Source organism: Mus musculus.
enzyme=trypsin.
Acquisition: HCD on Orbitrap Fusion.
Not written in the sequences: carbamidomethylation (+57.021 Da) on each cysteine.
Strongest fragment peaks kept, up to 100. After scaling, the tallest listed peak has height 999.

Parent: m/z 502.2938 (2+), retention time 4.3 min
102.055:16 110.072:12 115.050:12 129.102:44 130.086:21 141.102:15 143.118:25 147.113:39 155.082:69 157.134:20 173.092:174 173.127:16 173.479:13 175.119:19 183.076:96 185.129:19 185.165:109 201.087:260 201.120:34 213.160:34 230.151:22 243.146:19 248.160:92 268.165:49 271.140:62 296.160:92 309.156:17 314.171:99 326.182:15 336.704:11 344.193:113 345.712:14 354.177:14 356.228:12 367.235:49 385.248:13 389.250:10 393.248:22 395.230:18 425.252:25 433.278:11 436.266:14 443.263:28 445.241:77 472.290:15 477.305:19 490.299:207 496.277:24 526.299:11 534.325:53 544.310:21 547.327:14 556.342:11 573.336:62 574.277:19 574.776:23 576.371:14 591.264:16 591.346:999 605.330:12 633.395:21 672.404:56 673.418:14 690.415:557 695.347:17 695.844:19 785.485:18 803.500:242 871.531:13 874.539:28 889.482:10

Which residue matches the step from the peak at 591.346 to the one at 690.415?
The residue matching the gap of 99.069 is valine (V), residue mass 99.068.

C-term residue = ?
The residue is lysine (K).

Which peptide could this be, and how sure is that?
  EALVTK[+114.0429]TK (confident)

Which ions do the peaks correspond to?
147.113 y1 +K, 248.160 y2 +T, 490.299 y3 +K[+114.0429], 591.346 y4 +T, 690.415 y5 +V, 345.712 y5²⁺, 803.500 y6 +L, 874.539 y7 +A, 201.087 b2 +EA, 314.171 b3 +L, 129.102 y1-H2O, 130.086 y1-NH3, 230.151 y2-H2O, 472.290 y3-H2O, 573.336 y4-H2O, 672.404 y5-H2O, 336.704 y5-H2O²⁺, 785.485 y6-H2O, 393.248 y6-H2O²⁺, 183.076 b2-H2O, 296.160 b3-H2O, 395.230 b4-H2O, 496.277 b5-H2O, 102.055 a1, 173.092 a2, 157.134 int. AL-CO, 185.129 int. AL, 185.165 int. LV-CO, 213.160 int. LV, 326.182 int. TK[+114.0429]-H2O, 344.193 int. TK[+114.0429], 385.248 int. ALVT, 425.252 int. VTK[+114.0429]-H2O, 443.263 int. VTK[+114.0429], 445.241 int. TK[+114.0429]T, 544.310 int. VTK[+114.0429]T, 556.342 int. LVTK[+114.0429]